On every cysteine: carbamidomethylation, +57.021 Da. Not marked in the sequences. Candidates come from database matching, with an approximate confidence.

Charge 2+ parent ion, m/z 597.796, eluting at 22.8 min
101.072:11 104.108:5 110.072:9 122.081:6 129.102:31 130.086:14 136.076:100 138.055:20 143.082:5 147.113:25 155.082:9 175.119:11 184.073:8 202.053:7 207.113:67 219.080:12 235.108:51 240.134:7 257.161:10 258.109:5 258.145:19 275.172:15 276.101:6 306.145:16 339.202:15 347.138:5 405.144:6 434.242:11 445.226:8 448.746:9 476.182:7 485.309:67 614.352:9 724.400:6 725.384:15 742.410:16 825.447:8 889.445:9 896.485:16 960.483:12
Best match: YAAM(ox)QEPLQK
ID confidence: 0.99
Mods: oxidation on M4
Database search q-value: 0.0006
Protein's organism: Macrostomum lignano
Residues the ladder does not order: Y1-A2, P7-L8
What each peak is: immonium Q 101.07, y(1)-H2O 129.10, y(1)-NH3 130.09, immonium Y 136.08, int AA 143.08, y(1) 147.11, a(2) 207.11, int AM(ox) 219.08, b(2) 235.11, y(2)-H2O 257.16, int QE 258.11, y(2)-NH3 258.15, y(2) 275.17, int M(ox)Q 276.10, b(3) 306.15, int PLQ 339.20, int AM(ox)Q 347.14, int M(ox)QE 405.14, y(7)++ 445.23, int AM(ox)QE 476.18, y(4) 485.31, y(5) 614.35, y(6)-H2O 724.40, y(6)-NH3 725.38, y(6) 742.41, y(7)-CH4SO 825.45, y(7) 889.45, y(8)-CH4SO 896.49, y(8) 960.48

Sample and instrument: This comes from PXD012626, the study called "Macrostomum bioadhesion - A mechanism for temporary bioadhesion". Source species: Macrostomum lignano. The peptides come from proteins digested with trypsin. Data were collected with HCD fragmentation on Q Exactive.